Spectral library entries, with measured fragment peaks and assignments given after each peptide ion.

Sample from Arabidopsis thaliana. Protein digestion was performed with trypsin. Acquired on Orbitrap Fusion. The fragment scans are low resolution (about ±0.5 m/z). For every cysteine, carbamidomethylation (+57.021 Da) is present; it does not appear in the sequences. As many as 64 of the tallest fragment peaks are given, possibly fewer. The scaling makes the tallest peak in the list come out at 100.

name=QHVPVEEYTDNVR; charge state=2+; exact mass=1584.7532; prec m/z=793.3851
peak_mz,height %,Ion
201.10,8,
249.04,29,
250.00,8,
266.19,18,b2
317.34,9,
320.17,10,
347.27,16,b3-H2O
348.18,9,
365.28,32,b3
387.47,10,
469.97,11,
503.35,9,y4
567.57,9,
578.39,11,
593.21,9,
595.68,9,
604.16,12,
611.97,8,
619.86,9,
622.12,10,
638.38,8,
643.34,9,
655.38,25,
660.09,11,
661.29,10,
670.49,8,
679.70,38,
695.52,16,
696.96,18,
702.59,8,
714.40,25,
722.42,11,
727.21,13,
729.52,12,y12(2+)
745.14,8,
747.44,8,
761.84,8,
764.25,19,
767.33,16,y6
768.16,8,y6+i
775.62,17,
776.64,20,
781.42,16,
784.71,19,p-H2O(2+)
785.58,11,
795.55,18,
827.75,10,
855.25,15,
856.83,13,
871.36,9,
948.48,9,
1013.48,9,
1026.66,9,
1029.58,11,
1048.08,9,
1067.46,8,
1077.51,10,
1101.64,12,
1165.92,8,
1221.66,89,y10
1222.60,100,
1223.58,27,
1320.71,18,y11
1321.70,19,y11+i
$$$$
Conf.: 0.99

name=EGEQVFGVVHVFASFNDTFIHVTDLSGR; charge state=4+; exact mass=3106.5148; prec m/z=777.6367
peak_mz,height %,Ion
169.09,11,b2-H2O
187.03,11,b2
209.14,12,
237.14,20,
240.09,11,
258.14,10,
298.14,32,b3-H2O
304.20,13,
315.16,24,
316.17,10,
336.20,12,
393.34,10,
408.14,12,
426.17,42,b4-H2O
427.12,10,
432.31,37,y4
442.70,24,y8(2+)
443.32,16,
462.19,9,
492.38,11,
499.35,11,y9(2+)
525.21,17,b5-H2O
540.34,17,
547.25,10,y5
623.58,20,y11(2+)
639.37,26,
648.37,55,y6
649.34,17,y6+i
702.64,10,
711.52,10,
721.57,12,
722.24,31,
738.16,20,
747.40,56,y7
748.41,22,y7+i
754.84,10,
806.88,24,
807.52,11,
811.61,13,y14(2+)
850.45,9,
854.93,16,y15(2+)
855.98,86,y23(3+)
856.80,13,
884.45,100,y8
885.48,44,y8+i
886.52,11,
889.16,23,
890.66,30,y16(2+)
925.97,22,
955.09,14,y17-H2O(2+)
956.11,10,
964.21,91,y17(2+)
965.11,24,
997.54,38,y9
998.52,18,y9+i
1013.70,45,y18(2+)
1014.56,19,
1082.26,34,y19(2+)
1083.22,16,
1131.75,11,y20(2+)
1144.59,20,y10
1145.56,14,y10+i
1245.63,14,y11
1279.59,11,
$$$$
Conf.: 0.99

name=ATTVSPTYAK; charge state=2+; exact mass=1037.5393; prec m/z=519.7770
peak_mz,height %,Ion
129.00,4,y1-H2O
130.01,6,y1-NH3
145.13,16,a2
147.12,9,y1
148.99,7,
154.95,9,b2-H2O
173.02,31,b2
175.18,5,
185.09,6,
187.04,4,
199.16,4,
201.16,5,y2-NH3
203.04,5,
211.15,4,
218.00,6,y2
238.00,24,
239.09,5,
256.04,22,b3-H2O
256.94,4,
281.01,24,
282.10,5,
284.28,5,
285.87,4,
298.90,23,
299.94,12,
309.25,6,
334.11,5,
341.15,4,
344.13,4,
345.00,12,
355.23,4,b4-H2O
362.24,8,
370.54,11,
381.13,14,y3
403.36,7,
415.17,8,
416.01,6,
424.93,16,y8-H2O(2+)
431.19,5,
433.24,6,
449.03,8,
453.37,5,
466.31,27,
482.15,9,y4
492.21,5,
493.23,4,
502.16,4,
515.30,6,
579.30,48,y5
580.29,15,y5+i
601.46,5,
604.42,4,
643.36,14,
644.38,5,
648.31,9,y6-H2O
649.37,6,
666.31,100,y6
667.36,40,y6+i
740.44,20,
765.41,36,y7
766.39,22,y7+i
775.51,4,
866.45,44,y8
867.36,18,y8+i
$$$$
Conf.: 0.99